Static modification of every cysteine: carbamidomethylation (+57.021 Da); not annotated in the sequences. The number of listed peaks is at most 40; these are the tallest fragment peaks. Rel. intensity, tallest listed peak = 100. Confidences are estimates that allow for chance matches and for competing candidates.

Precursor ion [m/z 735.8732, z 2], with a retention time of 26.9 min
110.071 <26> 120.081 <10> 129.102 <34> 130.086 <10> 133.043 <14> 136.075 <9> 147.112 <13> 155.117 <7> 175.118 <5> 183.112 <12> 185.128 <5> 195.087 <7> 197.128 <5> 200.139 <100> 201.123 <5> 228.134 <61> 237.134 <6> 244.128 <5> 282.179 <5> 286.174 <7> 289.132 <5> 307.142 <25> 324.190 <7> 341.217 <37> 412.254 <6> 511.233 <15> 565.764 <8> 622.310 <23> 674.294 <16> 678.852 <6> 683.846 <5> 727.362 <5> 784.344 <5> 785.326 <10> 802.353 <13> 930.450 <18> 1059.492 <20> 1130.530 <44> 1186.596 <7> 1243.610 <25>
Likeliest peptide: NLLAEKQYGFCK
Estimated probability: 0.99
Mods: only the fixed ones
Theoretical neutral mass: 1469.7337 Da
Error: -1.2 ppm
Matched intensity: 83%
Backbone bonds with an ion: 10 of 11
Protein: Alpha-2-HS-glycoprotein (AHSG, P02765)
Protein positions: 220-231
Measured neutral mass: 1469.732 Da
Order not shown by the fragments: G9-F10
Fragment matches: 120.081 [imm(F)], 129.102 [y1-H2O], 130.086 [y1-NH3], 133.043 [imm(C(cam))], 136.075 [imm(Y)], 147.112 [y1], 185.128 [int LA], 200.139 [a2], 228.134 [b2], 289.132 [y2-H2O], 307.142 [y2], 324.190 [b3-NH3], 341.217 [b3], 412.254 [b4], 511.233 [y4], 565.764 [y9^2+], 622.310 [y10^2+], 674.294 [y5], 678.852 [y11^2+], 727.362 [p-NH3^2+], 785.326 [y6-NH3], 802.353 [y6], 930.450 [y7], 1059.492 [y8], 1130.530 [y9], 1243.610 [y10]

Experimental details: The sample was sourced from Homo sapiens. Recorded for this sample: material: urine; clinical group: healthy; extract: protein fraction (ultrafiltration retentate, digested); fraction: fraction 6; method: LC-MS/MS, Q Exactive. Fragmentation method: HCD.